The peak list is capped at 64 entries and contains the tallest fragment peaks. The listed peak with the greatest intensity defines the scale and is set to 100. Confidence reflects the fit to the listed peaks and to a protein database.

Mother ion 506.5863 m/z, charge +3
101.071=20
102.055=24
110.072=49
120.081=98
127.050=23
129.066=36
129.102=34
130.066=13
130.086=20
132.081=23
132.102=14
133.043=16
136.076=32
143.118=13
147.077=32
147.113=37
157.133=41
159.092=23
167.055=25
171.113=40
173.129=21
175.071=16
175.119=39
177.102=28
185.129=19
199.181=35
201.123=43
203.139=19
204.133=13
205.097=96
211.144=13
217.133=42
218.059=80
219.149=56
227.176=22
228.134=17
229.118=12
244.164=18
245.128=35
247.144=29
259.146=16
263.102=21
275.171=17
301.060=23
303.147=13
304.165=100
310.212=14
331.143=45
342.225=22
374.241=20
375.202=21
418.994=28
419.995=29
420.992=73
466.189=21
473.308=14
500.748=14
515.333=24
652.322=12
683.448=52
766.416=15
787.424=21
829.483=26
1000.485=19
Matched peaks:
m/z 147.11: y1+ +K
m/z 1000.49: y9+
m/z 500.75: y9++
m/z 175.07: b2+ +SS
m/z 129.10: y1-H2O+
m/z 130.09: y1-NH3+
m/z 130.07: y2-NH3++
m/z 147.08: a2+
m/z 102.06: Imm-E
m/z 110.07: Imm-H
m/z 120.08: Imm-F
m/z 133.04: Imm-C(cam)
Sequence: SSPFVSLAC[Carbamidomethyl]HVGEK
How sure: 45%
Could also be: none of these (55%)
Neutral mass: 1516.737 Da

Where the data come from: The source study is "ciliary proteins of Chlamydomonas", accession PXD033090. The biological source of the sample is Chlamydomonas reinhardtii. Sample details: strain: 21gr (CC-1690, mt+); genotype: wild type; material: cilia. The peptides result from digestion with trypsin. The mass spectrometer used was Q Exactive HF, with HCD as the fragmentation method.